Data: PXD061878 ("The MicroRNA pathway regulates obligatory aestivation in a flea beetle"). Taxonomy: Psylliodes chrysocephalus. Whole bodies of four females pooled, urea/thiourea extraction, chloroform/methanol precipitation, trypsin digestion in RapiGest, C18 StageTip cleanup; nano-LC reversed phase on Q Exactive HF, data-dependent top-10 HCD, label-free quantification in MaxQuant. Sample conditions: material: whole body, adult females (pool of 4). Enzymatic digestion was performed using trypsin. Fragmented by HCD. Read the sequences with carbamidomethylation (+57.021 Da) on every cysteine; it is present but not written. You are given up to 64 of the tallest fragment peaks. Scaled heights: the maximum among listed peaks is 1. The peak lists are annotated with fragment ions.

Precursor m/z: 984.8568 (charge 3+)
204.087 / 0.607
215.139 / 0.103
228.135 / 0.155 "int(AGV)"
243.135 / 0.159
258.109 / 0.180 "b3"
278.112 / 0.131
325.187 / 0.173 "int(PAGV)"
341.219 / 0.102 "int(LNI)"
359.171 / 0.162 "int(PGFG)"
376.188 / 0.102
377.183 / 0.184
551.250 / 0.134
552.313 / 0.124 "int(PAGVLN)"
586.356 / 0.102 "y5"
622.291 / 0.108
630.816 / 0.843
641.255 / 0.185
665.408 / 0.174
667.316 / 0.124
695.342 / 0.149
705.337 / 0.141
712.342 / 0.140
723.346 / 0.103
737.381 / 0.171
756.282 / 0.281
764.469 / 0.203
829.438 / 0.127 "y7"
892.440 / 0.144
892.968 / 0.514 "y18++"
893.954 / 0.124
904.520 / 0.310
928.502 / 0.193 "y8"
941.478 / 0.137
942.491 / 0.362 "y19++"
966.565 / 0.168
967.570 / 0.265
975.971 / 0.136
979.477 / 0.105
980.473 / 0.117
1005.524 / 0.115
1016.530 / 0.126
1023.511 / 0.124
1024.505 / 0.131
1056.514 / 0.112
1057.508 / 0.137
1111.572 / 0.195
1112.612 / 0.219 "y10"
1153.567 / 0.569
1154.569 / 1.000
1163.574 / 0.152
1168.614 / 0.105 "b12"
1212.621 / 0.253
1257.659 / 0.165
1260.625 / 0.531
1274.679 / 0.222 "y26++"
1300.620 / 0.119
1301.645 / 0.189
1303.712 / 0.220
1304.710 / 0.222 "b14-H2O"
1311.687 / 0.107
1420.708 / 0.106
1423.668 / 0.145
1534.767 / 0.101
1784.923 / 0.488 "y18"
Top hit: EAGFPAGVLNIVPGFGDAGAALVENPKVDK
Assignment confidence: strong, 90%
Molecular formula: C134H210N34O41
Explained intensity: 25%
From protein: Aldehyde dehydrogenase domain-containing protein (PSYICH_LOCUS13986, A0A9P0GKG8)
Position in protein: 223-252
Organism: Psylliodes chrysocephalus
Neutral mass: 2951.549 Da